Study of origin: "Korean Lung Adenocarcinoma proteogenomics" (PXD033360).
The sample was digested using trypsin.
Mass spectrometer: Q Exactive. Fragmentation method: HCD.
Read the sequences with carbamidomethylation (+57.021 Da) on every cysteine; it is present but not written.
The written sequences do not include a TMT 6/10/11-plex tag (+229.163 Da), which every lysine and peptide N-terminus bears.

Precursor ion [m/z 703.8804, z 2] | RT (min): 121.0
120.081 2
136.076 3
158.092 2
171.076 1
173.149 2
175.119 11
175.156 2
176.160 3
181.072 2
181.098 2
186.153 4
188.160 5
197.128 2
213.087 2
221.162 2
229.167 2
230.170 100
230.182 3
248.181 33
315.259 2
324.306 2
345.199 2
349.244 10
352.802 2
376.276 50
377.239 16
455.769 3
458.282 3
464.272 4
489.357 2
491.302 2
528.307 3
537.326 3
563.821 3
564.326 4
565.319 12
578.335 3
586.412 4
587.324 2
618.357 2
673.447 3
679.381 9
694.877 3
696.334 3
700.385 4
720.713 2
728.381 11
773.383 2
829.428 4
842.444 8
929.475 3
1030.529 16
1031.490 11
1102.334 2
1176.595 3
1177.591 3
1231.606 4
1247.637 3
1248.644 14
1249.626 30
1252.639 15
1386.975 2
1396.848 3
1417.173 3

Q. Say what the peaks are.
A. {"376.276": "y1 +K", "491.302": "y2 +D", "578.335": "y3 +S", "679.381": "y4 +T", "842.444": "y5 +Y", "1030.529": "y7 +ST", "377.239": "b1 +F", "464.272": "b2 +S", "565.319": "b3 +T", "728.381": "b4 +Y", "829.428": "b5 +T", "1031.490": "b7 +SD", "349.244": "a1", "537.326": "a3", "700.385": "a4", "694.877": "p-H2O++", "120.081": "F immonium", "136.076": "Y immonium", "230.170": "intact tag"}

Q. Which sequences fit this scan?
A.
1. FSTYTSDK (99%)

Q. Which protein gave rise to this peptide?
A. Zinc finger CCCH domain-containing protein 15 (ZC3H15, Q8WU90), residues 355 to 362.

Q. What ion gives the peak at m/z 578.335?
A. The peak at m/z 578.335 is assigned to y3, which represents the last 3 residues (SDK), charge 1+.

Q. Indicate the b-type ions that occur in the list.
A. b1, b2, b3, b4, b5 and b7.